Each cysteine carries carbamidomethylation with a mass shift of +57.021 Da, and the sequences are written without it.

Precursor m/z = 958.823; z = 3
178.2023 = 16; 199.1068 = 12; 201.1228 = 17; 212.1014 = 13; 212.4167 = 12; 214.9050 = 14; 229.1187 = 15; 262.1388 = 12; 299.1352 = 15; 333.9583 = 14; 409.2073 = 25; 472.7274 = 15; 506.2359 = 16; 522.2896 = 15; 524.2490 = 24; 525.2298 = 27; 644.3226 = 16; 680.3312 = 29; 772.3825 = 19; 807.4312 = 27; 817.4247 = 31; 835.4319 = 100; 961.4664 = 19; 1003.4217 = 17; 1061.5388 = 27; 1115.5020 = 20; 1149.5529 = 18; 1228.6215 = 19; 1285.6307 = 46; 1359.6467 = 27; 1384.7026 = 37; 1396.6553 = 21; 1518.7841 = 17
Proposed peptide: DIASHPTIPESQTIVGLLDDSYLFDK, strong
PTMs: none
Share of listed intensity explained: 66%
Measured neutral mass: 2873.447 Da
Ion assignments: {"199.1068": "internal PT", "201.1228": "a2", "229.1187": "b2", "262.1388": "y2", "409.2073": "y3", "506.2359": "b5-18", "522.2896": "y4", "524.2490": "b5", "680.3312": "b13-18^2+", "772.3825": "y6", "807.4312": "a8", "817.4247": "b8-18", "835.4319": "b8", "1061.5388": "b10", "1228.6215": "y10", "1285.6307": "y11", "1359.6467": "b13-18", "1384.7026": "y12"}

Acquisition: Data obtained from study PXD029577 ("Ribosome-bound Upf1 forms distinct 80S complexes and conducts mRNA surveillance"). Sample organism: Saccharomyces cerevisiae. Experimental condition: method: Orbitrap Fusion Lumos, C-terminal FLAG tag dataset. The proteins had been digested by trypsin.